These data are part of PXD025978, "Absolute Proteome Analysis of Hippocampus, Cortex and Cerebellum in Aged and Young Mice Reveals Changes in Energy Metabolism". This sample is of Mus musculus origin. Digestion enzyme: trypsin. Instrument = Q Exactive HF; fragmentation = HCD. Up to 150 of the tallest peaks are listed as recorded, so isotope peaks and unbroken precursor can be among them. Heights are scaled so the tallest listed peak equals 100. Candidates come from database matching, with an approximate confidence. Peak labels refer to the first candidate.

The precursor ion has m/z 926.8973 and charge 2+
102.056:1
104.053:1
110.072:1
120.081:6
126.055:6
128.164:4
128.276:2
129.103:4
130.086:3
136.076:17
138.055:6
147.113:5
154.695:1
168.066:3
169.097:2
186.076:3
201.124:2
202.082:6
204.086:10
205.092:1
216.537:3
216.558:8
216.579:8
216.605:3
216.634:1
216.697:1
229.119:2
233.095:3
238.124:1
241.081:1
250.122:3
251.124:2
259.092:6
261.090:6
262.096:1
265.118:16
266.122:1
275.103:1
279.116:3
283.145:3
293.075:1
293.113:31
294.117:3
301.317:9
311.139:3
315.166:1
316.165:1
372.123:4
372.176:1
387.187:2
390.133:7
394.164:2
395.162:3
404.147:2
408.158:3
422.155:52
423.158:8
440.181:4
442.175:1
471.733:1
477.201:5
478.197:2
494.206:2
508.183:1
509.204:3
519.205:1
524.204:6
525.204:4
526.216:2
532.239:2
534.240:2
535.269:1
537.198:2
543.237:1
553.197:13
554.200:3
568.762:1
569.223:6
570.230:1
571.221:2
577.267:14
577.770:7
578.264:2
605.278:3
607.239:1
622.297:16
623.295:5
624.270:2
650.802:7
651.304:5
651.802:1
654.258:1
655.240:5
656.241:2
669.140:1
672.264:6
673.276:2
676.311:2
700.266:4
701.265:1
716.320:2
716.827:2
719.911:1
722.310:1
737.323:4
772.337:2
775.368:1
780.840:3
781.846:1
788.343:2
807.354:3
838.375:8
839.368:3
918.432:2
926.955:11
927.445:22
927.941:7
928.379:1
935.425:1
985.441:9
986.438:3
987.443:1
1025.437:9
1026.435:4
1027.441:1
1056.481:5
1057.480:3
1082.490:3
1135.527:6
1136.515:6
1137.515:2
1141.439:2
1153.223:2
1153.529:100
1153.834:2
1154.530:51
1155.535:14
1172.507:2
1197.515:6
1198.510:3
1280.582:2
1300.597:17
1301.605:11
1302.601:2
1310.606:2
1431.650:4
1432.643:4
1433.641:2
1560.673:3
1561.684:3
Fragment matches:
- y1 +K, 147.113
- y2 +C, 250.122
- y4 +RE, 535.269
- y5 +S, 622.297
- y6 +D, 737.323
- y7 +T, 838.375
- y8 +F, 985.441
- y9 +A, 1056.481
- y10 +P, 1153.529
- y10²⁺, 577.267
- y11 +F, 1300.597
- y11²⁺, 650.802
- y12 +M, 1431.650
- y12²⁺, 716.320
- y13 +E, 1560.673
- y13²⁺, 780.840
- b2 +YE, 293.113
- b3 +E, 422.155
- b4 +M, 553.197
- b5 +F, 700.266
- y1-H2O, 129.103
- y1-NH3, 130.086
- y2-NH3, 233.095
- y5-NH3, 605.278
- y10-H2O, 1135.527
- y10-NH3, 1136.515
- y10-NH3²⁺, 568.762
- y13-NH3²⁺, 772.337
- b2-H2O, 275.103
- b3-H2O, 404.147
- a2, 265.118
- a3, 394.164
- a4, 525.204
- int(PA), 169.097
- int(EE-H2O), 241.081
- int(EE), 259.092
- int(EM), 261.090
- int(MF), 279.116
- int(FPA), 316.165
- int(EEM-H2O), 372.123
- int(EEM), 390.133
- int(EMF), 408.158
- int(PAFTD), 532.239
- int(EEMF), 537.198
- imm E, 102.056
- imm M, 104.053
- imm F, 120.081
- imm Y, 136.076
- int(EM) 13C, 262.096
- a2 13C, 266.122
- b2 13C, 294.117
- b3 13C, 423.158
- b4 13C, 554.200
- y10²⁺ 13C, 577.770
- y5 13C, 623.295
- y11²⁺ 13C, 651.304
- y11²⁺ 13C2, 651.802
- b5 13C, 701.265
- y12²⁺ 13C, 716.827
- y8 13C, 986.438
- y8 13C2, 987.443
- y9 13C, 1057.480
- y10-NH3 13C, 1137.515
- y10 13C, 1154.530
- y10 13C2, 1155.535
- y11 13C, 1301.605
- y11 13C2, 1302.601
- y12 13C, 1432.643
- y12 13C2, 1433.641
- y13 13C, 1561.684
Ranked matches:
  YEEMFPAFTDSRECK	99%
Mods: none; Calculated monoisotopic mass: 1851.7808 Da; Precursor error: -0.4 ppm; Explained intensity: 68%; Cleavages seen: 12 of 14; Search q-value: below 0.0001; Order not shown by the fragments: Y1-E2, R12-E13
Probable co-eluting peptide: SNLNNIDFQMAAEEEK [z=2] - b2 202.082, b3 315.166, y4 534.240, y6 676.311, y7 807.354, b8 918.432, y10 1197.515